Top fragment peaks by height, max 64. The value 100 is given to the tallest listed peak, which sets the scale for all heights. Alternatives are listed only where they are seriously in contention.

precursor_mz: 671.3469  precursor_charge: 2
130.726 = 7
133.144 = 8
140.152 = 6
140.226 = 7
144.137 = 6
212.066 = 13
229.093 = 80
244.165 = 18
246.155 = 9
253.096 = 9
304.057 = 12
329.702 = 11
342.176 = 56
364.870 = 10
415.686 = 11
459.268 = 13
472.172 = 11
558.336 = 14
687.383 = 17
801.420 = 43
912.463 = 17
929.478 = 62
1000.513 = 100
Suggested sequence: NNLAQNEVNVAR [secure, 99%]
Calculated mass: 1340.6797 Da | Matched intensity: 79% | Bond coverage: 8 of 11 | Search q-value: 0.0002 | Protein's organism: Candidatus Thiodictyon | Order taken from the database: N9-V10, A11-R12
Fragment ions:
130.726 = 7 "unassigned"
133.144 = 8 "unassigned"
140.152 = 6 "unassigned"
140.226 = 7 "unassigned"
144.137 = 6 "unassigned"
212.066 = 13 "b(2)-NH3"
229.093 = 80 "b(2)"
244.165 = 18 "unassigned"
246.155 = 9 "y(2)"
253.096 = 9 "unassigned"
304.057 = 12 "unassigned"
329.702 = 11 "unassigned"
342.176 = 56 "b(3)"
364.870 = 10 "unassigned"
415.686 = 11 "unassigned"
459.268 = 13 "y(4)"
472.172 = 11 "unassigned"
558.336 = 14 "y(5)"
687.383 = 17 "y(6)"
801.420 = 43 "y(7)"
912.463 = 17 "y(8)-NH3"
929.478 = 62 "y(8)"
1000.513 = 100 "y(9)"

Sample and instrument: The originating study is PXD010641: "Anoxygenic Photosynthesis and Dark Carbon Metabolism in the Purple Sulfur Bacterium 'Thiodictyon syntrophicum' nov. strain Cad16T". Organism: Candidatus Thiodictyon syntrophicum str. Cad16. Proteins were digested with trypsin. The mass spectrometer used was Q Exactive, with HCD as the fragmentation method.